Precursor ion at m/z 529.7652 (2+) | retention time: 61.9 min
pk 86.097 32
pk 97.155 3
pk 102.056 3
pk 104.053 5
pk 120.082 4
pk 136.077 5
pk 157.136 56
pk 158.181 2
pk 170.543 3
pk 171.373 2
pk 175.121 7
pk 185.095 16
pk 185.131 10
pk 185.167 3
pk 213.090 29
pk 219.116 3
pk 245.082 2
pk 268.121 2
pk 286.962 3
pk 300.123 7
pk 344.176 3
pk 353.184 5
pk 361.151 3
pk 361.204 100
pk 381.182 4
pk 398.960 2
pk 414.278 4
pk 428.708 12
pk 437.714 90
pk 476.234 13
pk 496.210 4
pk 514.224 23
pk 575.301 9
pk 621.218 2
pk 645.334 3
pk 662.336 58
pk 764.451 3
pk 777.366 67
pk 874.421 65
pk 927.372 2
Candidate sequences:
#1 ALPDSVDWR (high)
Calculated monoisotopic mass: 1057.5193 Da
Matched intensity: 89%
Cleavage: one end was not made by the enzyme
Peak labels:
* 175.121 = y1 +R
* 361.204 = y2 +W
* 476.234 = y3 +D
* 575.301 = y4 +V
* 662.336 = y5 +S
* 777.366 = y6 +D
* 874.421 = y7 +P
* 437.714 = y7^2
* 185.131 = b2 +AL
* 344.176 = y2-NH3
* 428.708 = y7-H2O^2
* 157.136 = a2
* 185.095 = internal PD-CO
* 213.090 = internal PD
* 300.123 = internal PDS
* 514.224 = internal PDSVD
* 86.097 = imm. L/I

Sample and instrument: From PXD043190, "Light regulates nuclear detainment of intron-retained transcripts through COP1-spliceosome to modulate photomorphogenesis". Organism: Arabidopsis thaliana. The protease here was trypsin. Fragmentation: HCD; instrument: Orbitrap Fusion.